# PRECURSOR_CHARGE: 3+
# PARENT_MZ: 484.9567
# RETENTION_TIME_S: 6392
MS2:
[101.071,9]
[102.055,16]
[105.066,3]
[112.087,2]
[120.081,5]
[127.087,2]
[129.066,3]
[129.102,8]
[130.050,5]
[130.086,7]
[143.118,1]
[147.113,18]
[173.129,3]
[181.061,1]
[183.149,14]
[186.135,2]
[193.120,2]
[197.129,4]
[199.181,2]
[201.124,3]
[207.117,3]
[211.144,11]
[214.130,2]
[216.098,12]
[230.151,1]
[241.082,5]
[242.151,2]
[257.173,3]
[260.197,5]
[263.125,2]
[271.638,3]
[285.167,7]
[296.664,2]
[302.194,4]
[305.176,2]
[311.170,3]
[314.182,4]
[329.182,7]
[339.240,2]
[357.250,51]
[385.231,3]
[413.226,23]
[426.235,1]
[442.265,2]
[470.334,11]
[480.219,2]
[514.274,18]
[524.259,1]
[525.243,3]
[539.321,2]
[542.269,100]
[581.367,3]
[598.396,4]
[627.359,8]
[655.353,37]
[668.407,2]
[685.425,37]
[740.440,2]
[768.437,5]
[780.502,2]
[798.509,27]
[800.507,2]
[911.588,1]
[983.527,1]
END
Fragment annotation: 147.113 y1 +K | 260.197 y2 +I | 357.250 y3 +P | 470.334 y4 +L | 598.396 y5 +Q | 685.425 y6 +S | 798.509 y7 +L | 911.588 y8 +I | 214.130 b1 +[+57.0215]-R | 285.167 b2 +A | 413.226 b3 +Q | 207.117 b3^2 | 542.269 b4 +E | 271.638 b4^2 | 655.353 b5 +I | 768.437 b6 +L | 983.527 b8 +SQ | 129.102 y1-H2O | 130.086 y1-NH3 | 339.240 y3-H2O | 581.367 y5-NH3 | 780.502 y7-H2O | 524.259 b4-H2O | 525.243 b4-NH3 | 263.125 b4-NH3^2 | 186.135 a1 | 257.173 a2 | 385.231 a3 | 514.274 a4 | 627.359 a5 | 740.440 a6 | 173.129 internal-LS-CO | 183.149 internal-LP-CO | 201.124 internal-LS | 211.144 internal-LP | 216.098 internal-SQ | 242.151 internal-QL | 311.170 internal-LSQ-H2O | 329.182 internal-LSQ | 426.235 internal-SQLP | 442.265 internal-ILSQ | 101.071 immonium Q | 102.055 immonium E | 112.087 immonium R-NH3
Sequences that fit:
1. [+57.0215]-RAQEILSQLPIK | 90%
Mods: carbamidomethylation on the N-terminus
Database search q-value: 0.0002
Protein match: Glutaredoxin-1 (GLRX, P35754)
Taxon: Homo sapiens

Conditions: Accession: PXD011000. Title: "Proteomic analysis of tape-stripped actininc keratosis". This one is from Homo sapiens. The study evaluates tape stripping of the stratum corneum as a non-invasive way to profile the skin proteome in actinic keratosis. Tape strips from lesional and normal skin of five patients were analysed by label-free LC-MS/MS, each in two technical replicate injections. Recorded for this sample: material: skin stratum corneum (tape strip); clinical group: normal skin. Cleavage enzyme: trypsin. The instrument in this experiment was Q Exactive; ions were fragmented by HCD.